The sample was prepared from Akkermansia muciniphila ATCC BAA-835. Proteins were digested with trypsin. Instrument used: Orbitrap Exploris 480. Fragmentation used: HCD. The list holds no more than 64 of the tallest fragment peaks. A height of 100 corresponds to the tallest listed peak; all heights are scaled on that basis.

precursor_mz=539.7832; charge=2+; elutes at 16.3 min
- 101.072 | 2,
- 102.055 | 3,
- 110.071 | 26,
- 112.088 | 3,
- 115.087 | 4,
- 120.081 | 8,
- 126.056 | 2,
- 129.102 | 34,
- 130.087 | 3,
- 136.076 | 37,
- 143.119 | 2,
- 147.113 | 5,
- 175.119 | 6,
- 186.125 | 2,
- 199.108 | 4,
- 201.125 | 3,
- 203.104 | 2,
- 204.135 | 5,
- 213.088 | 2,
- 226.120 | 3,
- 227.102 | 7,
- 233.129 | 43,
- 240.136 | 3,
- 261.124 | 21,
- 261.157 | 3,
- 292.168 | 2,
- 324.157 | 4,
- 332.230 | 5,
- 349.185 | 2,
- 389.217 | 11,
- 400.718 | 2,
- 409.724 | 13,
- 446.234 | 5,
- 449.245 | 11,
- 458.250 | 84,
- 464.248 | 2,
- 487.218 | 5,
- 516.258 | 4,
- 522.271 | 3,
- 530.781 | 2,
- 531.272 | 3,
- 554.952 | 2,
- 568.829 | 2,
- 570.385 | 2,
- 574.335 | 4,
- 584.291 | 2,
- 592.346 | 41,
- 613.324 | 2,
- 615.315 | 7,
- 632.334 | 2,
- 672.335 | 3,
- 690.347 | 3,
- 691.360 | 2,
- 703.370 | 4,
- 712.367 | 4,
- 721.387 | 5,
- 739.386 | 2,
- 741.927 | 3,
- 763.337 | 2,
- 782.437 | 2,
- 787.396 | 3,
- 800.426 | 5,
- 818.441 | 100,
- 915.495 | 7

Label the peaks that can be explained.
* 147.113 = y1
* 204.135 = y2
* 332.230 = y3
* 592.346 = y5
* 721.387 = y6
* 818.441 = y7
* 409.724 = y7^2
* 915.495 = y8
* 458.250 = y8^2
* 261.124 = b2
* 487.218 = b4
* 129.102 = y1-18
* 130.087 = y1-17
* 186.125 = y2-18
* 800.426 = y7-18
* 400.718 = y7-18^2
* 449.245 = y8-18^2
* 233.129 = a2
* 530.781 = p-18^2
* 531.272 = p-17^2
* 199.108 = int(PE-28)
* 227.102 = int(PE)
* 292.168 = int(YK)
* 324.157 = int(PPE)
* 349.185 = int(YKG)
* 389.217 = int(PYK)
* 615.315 = int(PEPYK)
* 672.335 = int(PEPYKG)
* 712.367 = int(PPEPYK)
* 102.055 = immonium E
* 136.076 = immonium Y

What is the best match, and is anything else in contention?
YPPEPYKGK
ID confidence: 99%

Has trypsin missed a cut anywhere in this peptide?
Yes, 1; the enzyme did not cut after K7.

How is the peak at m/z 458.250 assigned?
Identity of m/z 458.250: y8^2 - the last 8 residues (PPEPYKGK), charge 2+.